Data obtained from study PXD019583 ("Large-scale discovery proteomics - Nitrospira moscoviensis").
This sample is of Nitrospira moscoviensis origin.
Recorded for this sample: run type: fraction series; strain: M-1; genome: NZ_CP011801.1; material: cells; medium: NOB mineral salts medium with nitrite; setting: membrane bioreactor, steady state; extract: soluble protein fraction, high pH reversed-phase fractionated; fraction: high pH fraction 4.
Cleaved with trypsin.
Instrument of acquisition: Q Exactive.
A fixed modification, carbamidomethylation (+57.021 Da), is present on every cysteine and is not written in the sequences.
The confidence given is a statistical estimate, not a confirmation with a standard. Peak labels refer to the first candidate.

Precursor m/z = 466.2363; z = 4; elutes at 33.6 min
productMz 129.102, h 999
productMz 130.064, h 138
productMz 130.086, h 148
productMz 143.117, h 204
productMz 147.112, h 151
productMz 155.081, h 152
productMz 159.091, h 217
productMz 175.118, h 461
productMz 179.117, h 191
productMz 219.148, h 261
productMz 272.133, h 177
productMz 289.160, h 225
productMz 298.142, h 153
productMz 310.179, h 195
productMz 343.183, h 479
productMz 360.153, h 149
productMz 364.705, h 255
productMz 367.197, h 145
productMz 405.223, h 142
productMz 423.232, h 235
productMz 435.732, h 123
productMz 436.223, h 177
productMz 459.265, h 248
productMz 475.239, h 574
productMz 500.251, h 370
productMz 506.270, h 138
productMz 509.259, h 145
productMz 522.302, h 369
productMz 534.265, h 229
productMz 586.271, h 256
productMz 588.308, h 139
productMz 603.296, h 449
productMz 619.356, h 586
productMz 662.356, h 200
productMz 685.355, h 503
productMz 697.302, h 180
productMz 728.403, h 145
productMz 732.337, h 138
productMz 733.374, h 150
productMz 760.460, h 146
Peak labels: 159.091 (W immonium), 175.118 (y1), 272.133 (y2-NH3), 289.160 (y2), 435.732 (b9-H2O^2), 436.223 (b9-NH3^2), 475.239 (y3), 500.251 (b10-H2O^2), 509.259 (b10^2), 586.271 (y4-NH3), 603.296 (y4), 732.337 (y5)
Best match: QAAKPHSPAELEQWNR, 90%
Molecular formula: C81H124N26O25; Calculated monoisotopic mass: 1860.9231 Da; Error: -3.8 ppm; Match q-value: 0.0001; From protein: DUF5069 domain-containing protein (NITMOv2_2389, A0A0K2GD62); Location: 79-94; Organism: Nitrospira moscoviensis; Measured neutral mass: 1860.916 Da; Order not fixed by the main ion series: Q1-E10